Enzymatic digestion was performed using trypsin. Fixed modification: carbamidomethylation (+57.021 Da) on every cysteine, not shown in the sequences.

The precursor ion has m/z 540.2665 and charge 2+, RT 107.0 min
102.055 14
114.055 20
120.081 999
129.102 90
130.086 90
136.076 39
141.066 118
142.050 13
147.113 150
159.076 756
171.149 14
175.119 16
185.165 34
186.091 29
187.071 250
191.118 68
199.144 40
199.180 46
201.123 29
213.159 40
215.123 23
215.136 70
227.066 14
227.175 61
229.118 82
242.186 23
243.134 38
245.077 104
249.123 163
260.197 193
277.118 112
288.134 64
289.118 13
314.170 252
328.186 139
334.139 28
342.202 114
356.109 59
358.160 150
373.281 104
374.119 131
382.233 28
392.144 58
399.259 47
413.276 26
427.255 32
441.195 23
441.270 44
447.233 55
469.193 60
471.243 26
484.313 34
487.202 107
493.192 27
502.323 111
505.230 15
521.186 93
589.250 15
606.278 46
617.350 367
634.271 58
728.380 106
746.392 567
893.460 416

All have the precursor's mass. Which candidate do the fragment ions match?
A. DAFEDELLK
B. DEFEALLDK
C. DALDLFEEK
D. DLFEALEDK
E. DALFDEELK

Answer: A, DAFEDELLK.

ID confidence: 0.99
Annotated peaks:
m/z 102.06: immonium E
m/z 120.08: immonium F
m/z 129.10: y1-H2O
m/z 130.09: y1-NH3
m/z 147.11: y1
m/z 159.08: a2
m/z 187.07: b2
m/z 199.18: LL-CO internal
m/z 227.07: ED-H2O internal
m/z 227.18: LL internal
m/z 242.19: y2-H2O
m/z 243.13: EL internal
m/z 245.08: ED internal
m/z 249.12: FE-CO internal
m/z 260.20: y2
m/z 277.12: FE internal
m/z 334.14: b3
m/z 356.11: EDE-H2O internal
m/z 358.16: DEL internal
m/z 373.28: y3
m/z 374.12: EDE internal
m/z 392.14: FED internal
m/z 447.23: y7++
m/z 471.24: DELL internal
m/z 484.31: y4-H2O
m/z 487.20: EDEL internal
m/z 502.32: y4
m/z 521.19: FEDE internal
m/z 617.35: y5
m/z 728.38: y6-H2O
m/z 746.39: y6
m/z 893.46: y7